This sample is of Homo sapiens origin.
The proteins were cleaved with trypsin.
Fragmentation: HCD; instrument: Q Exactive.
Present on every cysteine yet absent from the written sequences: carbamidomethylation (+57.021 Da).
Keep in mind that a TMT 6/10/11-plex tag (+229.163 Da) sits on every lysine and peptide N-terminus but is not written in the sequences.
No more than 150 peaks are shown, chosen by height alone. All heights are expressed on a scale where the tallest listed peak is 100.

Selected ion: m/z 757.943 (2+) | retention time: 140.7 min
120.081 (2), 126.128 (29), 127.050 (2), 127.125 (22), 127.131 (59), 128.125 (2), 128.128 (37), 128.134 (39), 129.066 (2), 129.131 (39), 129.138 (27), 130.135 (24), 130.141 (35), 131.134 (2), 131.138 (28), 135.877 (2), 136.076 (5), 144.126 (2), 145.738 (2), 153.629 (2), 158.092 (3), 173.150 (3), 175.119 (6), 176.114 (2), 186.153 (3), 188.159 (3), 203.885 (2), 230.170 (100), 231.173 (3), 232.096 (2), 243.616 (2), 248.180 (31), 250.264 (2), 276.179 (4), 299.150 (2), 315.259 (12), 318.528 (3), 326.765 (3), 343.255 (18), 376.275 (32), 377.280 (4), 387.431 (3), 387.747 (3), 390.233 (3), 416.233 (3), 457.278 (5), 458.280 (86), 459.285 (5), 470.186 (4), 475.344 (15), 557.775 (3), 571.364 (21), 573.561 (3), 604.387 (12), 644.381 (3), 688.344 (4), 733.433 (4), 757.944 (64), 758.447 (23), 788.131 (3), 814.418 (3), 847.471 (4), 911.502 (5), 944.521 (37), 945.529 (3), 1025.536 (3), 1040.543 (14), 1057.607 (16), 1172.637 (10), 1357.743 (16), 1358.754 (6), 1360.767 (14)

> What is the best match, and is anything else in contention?
IDLPNEEVK (high)

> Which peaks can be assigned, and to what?
376.28	y1
475.34	y2
604.39	y3
733.43	y4
847.47	y5
944.52	y6
1057.61	y7
1172.64	y8
343.26	b1
458.28	b2
571.36	b3
911.50	b6
1040.54	b7
315.26	a1
757.94	p^2
470.19	PNEE internal
230.17	tag ion
126.13	reporter
127.13	reporter
127.13	reporter
128.13	reporter
128.13	reporter
128.13	reporter
129.13	reporter
129.14	reporter
130.14	reporter
130.14	reporter
131.13	reporter
131.14	reporter
231.17	tag ion iso1
377.28	y1 iso1
459.29	b2 iso1
758.45	p^2 iso1
945.53	y6 iso1

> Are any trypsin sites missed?
There are none.